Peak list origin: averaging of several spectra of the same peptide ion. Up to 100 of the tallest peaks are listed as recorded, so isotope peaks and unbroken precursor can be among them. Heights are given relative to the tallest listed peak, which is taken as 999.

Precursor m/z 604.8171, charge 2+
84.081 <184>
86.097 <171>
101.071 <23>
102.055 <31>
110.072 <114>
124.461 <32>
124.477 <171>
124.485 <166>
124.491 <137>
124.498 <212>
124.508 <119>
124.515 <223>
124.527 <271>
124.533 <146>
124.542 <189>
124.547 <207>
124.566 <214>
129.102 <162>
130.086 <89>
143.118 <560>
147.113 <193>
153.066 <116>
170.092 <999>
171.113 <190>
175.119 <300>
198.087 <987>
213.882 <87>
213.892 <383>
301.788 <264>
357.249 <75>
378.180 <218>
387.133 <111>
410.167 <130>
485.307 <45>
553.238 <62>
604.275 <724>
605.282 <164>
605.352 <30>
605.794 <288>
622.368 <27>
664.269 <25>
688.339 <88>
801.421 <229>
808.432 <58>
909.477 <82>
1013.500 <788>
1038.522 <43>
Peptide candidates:
1. GIETGEHGAPLK | 99%
Modified residues: none | Theoretical neutral mass: 1207.6197 Da | Intensity explained: 20% | Cleavages seen: 7 of 11 | Species: Escherichia coli
Fragment ions:
m/z 147.113: y1+
m/z 357.249: y3+
m/z 485.307: y5+
m/z 622.368: y6+
m/z 808.432: y8+
m/z 909.477: y9+
m/z 1038.522: y10+
m/z 171.113: b2+
m/z 129.102: y1-H2O+
m/z 130.086: y1-NH3+
m/z 143.118: a2+
m/z 84.081: Imm-K-NH3
m/z 86.097: Imm-L/I
m/z 102.055: Imm-E
m/z 110.072: Imm-H

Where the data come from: organism=Escherichia coli. The experiment used HCD for fragmentation.